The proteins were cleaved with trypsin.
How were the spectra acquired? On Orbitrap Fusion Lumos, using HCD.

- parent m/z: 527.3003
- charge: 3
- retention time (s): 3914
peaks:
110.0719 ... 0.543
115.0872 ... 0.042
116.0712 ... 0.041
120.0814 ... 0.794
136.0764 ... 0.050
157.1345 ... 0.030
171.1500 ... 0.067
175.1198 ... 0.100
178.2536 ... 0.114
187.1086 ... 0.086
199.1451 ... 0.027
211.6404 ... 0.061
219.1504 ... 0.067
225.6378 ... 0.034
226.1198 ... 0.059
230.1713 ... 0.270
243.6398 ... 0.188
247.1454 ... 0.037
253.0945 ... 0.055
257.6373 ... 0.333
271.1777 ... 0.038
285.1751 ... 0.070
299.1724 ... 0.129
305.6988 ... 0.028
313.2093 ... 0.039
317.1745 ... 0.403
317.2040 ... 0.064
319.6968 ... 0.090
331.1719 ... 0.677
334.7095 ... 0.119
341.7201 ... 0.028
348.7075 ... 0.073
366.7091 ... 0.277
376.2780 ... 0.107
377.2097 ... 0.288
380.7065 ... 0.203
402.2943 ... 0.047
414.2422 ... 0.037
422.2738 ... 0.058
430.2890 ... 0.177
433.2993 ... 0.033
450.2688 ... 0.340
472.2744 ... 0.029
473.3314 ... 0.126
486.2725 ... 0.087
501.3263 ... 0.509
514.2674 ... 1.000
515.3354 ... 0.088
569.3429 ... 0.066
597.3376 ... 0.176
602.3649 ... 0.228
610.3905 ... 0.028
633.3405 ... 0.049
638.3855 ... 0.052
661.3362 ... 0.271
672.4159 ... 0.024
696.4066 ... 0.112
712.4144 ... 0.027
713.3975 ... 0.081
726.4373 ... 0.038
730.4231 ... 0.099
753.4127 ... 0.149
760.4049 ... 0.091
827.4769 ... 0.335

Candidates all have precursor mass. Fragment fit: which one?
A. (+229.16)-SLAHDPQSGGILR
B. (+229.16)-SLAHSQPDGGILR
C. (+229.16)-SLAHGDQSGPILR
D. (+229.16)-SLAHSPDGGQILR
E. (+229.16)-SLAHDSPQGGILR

Answer: A
How many b and y ions does each candidate match? 13 for A, 7 for B, 6 for C, 6 for D and 11 for E.

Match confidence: secure, 99%
Annotated peaks: {"110.0719": "immonium H", "501.3263": "b3+", "827.4769": "y8+", "377.2097": "b5++", "230.1713": "intact tag", "602.3649": "y6+", "430.2890": "b2+", "753.4127": "b5+", "473.3314": "a3+", "175.1198": "y1+", "730.4231": "y7+", "319.6968": "b4++", "515.3354": "y5+", "713.3975": "y7-NH3+", "317.2040": "b1+", "638.3855": "b4+", "402.2943": "a2+", "271.1777": "y2-NH3+", "414.2422": "y8++", "610.3905": "a4+", "712.4144": "y7-H2O+"}